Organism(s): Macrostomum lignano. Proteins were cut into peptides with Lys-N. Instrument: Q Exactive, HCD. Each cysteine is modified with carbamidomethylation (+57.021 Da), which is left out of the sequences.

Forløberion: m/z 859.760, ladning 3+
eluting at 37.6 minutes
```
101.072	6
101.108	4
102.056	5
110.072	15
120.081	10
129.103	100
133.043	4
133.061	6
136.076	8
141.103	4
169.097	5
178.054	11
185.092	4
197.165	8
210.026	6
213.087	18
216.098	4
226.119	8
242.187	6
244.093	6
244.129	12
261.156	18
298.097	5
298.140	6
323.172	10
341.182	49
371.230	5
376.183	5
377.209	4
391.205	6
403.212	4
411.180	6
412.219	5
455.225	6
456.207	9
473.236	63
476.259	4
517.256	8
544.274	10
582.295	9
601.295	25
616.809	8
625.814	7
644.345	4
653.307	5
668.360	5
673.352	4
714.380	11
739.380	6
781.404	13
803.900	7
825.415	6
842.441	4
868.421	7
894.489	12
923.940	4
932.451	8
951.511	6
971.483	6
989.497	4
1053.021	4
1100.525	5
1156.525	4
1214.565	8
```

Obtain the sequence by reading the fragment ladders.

The precursor is at m/z 859.760, its charge is 3+, and its neutral mass is 2576.258 Da.

Beginning at water plus a proton (19.018), read the y ions from the C-terminus:
y1 133.061: +114.043 = N
y2 261.156: +128.095 = K
y3 376.183: +115.027 = D
y4 473.236: +97.053 = P
y5 544.274: +71.038 = A
y6 601.295: +57.021 = G
y7 714.380: +113.085 = L/I
y8 842.441: +128.061 = Q
y9 971.483: +129.042 = E
y10 1100.525: +129.042 = E
y11 1214.565: +114.040 = N
Subtract the last y ion from the whole peptide (MH+): 1362.70 = a gap that this step does not resolve

The b series is read from the N-terminus and starts from a proton (1.007):
b2 242.187: +241.180 = a mass that would fit K + L/I
b3 371.230: +129.043 = E
b5 644.345: +273.115 = a mass that would fit C(+57.02) + L/I, or S + W
b6 781.404: +137.059 = H
b7 894.489: +113.085 = L/I
b8 951.511: +57.022 = G

The complement of y 1214.565 lies 412.20 from b 951.511: a gap that this step does not resolve

These singly charged ions give only part of the sequence: {241.180}E{273.115}HLG{412.20}NEEQLGAPDKN. Mass does not tell L from I, so L stands for either.

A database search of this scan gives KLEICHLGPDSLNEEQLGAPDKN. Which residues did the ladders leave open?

241.180: KL, 241.179 by calculation
273.115: IC(cam), 273.115 by calculation
412.20: PDSL, 412.196 by calculation
Calculated mass 2576.254 Da; observed 2576.258 Da.

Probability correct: 99%
Fragment ions:
473.236 y4
341.182 PDK internal
601.295 y6
213.087 PD internal
261.156 y2
110.072 imm. H
781.404 b6
244.129 y2-NH3
894.489 b7
714.380 y7
544.274 y5
456.207 y4-NH3
582.295 b10^2
1214.565 y11
226.119 GAP internal
616.809 b11-H2O^2
932.451 b16^2
803.900 b14^2
625.814 b11^2
868.421 b15^2
971.483 y9
244.093 NE internal
951.511 b8
739.380 b13^2
455.225 y4-H2O
825.415 y8-NH3
242.187 b2
391.205 b6^2
133.061 y1
101.072 imm. Q
411.180 ICH internal
298.097 CH internal
169.097 AP internal
412.219 APDK internal
1100.525 y10
376.183 y3
371.230 b3
102.056 imm. E
101.108 a1
476.259 b8^2
644.345 b5
842.441 y8
1053.021 b19^2
133.043 imm. C(cam)
673.352 b12-H2O^2
923.940 b16-NH3^2
185.092 PD-CO internal
216.098 NE-CO internal
141.103 AP-CO internal